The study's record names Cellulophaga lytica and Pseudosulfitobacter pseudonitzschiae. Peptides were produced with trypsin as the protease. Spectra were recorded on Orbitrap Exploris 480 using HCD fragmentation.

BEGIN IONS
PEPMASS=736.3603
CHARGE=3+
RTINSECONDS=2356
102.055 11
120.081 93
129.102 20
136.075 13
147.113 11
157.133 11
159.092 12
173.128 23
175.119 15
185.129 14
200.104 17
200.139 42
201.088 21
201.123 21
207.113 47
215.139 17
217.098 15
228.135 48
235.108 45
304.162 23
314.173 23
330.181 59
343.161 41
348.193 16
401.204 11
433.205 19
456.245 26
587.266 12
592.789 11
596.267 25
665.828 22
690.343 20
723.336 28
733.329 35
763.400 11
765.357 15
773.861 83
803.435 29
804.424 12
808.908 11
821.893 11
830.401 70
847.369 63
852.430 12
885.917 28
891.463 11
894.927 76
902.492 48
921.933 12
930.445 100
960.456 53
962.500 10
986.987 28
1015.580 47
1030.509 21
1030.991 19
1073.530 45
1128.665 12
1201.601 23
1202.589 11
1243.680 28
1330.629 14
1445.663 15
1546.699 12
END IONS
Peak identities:
| m/z | ion |
|---|---|
| 102.055 | E immonium |
| 120.081 | F immonium |
| 136.075 | Y immonium |
| 157.133 | internal-LA-CO |
| 173.128 | internal-SL-CO |
| 175.119 | y1 |
| 185.129 | internal-LA |
| 200.139 | internal-LN-CO |
| 201.088 | internal-AE |
| 201.123 | internal-SL |
| 207.113 | a2 |
| 215.139 | internal-LT |
| 217.098 | b2-H2O |
| 228.135 | internal-LN |
| 235.108 | b2 |
| 304.162 | y2 |
| 314.173 | internal-LAE |
| 330.181 | b3-H2O |
| 348.193 | b3 |
| 401.204 | internal-SLAE |
| 433.205 | y3 |
| 592.789 | y9-NH3++ |
| 596.267 | y4 |
| 665.828 | y10++ |
| 723.336 | y11++ |
| 733.329 | y5 |
| 765.357 | y12-NH3++ |
| 773.861 | y12++ |
| 821.893 | y13-NH3++ |
| 830.401 | y13++ |
| 847.369 | y6 |
| 885.917 | y14-H2O++ |
| 894.927 | y14++ |
| 921.933 | y15-NH3++ |
| 930.445 | y15++ |
| 960.456 | y7 |
| 986.987 | y16++ |
| 1030.509 | y17++ |
| 1073.530 | y8 |
| 1201.601 | y9 |
| 1330.629 | y10 |
| 1445.663 | y11 |
| 1546.699 | y12 |
First choice: FSLAELTDEQLLNHYEER
Assignment confidence: 0.99
Modified residues: none | Molecular formula: C97H147N25O34 | Precursor mass error: +2.2 ppm | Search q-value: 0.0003 | Taxon: Cellulophaga lytica | Precursor neutral mass: 2206.059 Da | Order taken from the database: none